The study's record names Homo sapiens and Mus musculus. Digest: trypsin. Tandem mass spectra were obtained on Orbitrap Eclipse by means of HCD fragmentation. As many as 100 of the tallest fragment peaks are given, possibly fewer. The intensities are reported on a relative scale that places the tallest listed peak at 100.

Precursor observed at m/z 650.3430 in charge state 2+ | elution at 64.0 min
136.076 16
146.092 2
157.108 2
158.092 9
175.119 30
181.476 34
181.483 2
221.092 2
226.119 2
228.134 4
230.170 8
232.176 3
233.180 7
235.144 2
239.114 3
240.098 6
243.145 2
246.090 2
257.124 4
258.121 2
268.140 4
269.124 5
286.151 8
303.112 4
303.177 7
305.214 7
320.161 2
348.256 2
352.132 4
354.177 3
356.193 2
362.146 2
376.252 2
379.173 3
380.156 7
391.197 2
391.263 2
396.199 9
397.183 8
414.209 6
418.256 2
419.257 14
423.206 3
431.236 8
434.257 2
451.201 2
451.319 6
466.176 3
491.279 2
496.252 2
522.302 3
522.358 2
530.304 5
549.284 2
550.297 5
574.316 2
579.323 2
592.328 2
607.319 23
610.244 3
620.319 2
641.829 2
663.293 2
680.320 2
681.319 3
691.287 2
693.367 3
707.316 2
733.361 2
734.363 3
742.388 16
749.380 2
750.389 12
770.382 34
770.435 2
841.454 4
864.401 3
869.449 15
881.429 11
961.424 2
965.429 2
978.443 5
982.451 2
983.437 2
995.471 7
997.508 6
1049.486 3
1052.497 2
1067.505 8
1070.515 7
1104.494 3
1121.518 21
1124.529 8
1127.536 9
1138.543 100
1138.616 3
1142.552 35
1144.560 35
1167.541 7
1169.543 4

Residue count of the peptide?
The peptide has 8 residues.

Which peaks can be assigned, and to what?
175.119 y1 +R; 303.177 y2 +Q; 431.236 y3 +Q; 530.304 y4 +V; 693.367 y5 +Y; 750.389 y6 +G; 881.429 y7 +M; 419.257 b1 +(tmtpro)-N; 550.297 b2 +M; 607.319 b3 +G; 770.382 b4 +Y; 869.449 b5 +V; 997.508 b6 +Q; 157.108 y1-H2O; 158.092 y1-NH3; 286.151 y2-NH3; 414.209 y3-NH3; 733.361 y6-NH3; 864.401 y7-NH3; 391.263 a1; 522.302 a2; 579.323 a3; 742.388 a4; 841.454 a5; 641.829 p-NH3++; 320.161 int(GYV); 352.132 int(MGY); 356.193 int(VQQ); 391.197 int(YVQ); 451.201 int(MGYV); 136.076 Y immonium; 305.214 tag ion

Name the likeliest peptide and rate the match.
(tmtpro)-NMGYVQQR, 99%

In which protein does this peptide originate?
Mitotic checkpoint protein BUB3 (BUB3, O43684, Homo sapiens), residues 166 to 173 (other genes whose proteins hold it: 1).

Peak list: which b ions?
b1, b2, b3, b4, b5 and b6.

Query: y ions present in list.
y1, y2, y3, y4, y5, y6 and y7.

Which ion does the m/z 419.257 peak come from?
It is b1 at m/z 419.257: the first residue (N), charge 1+.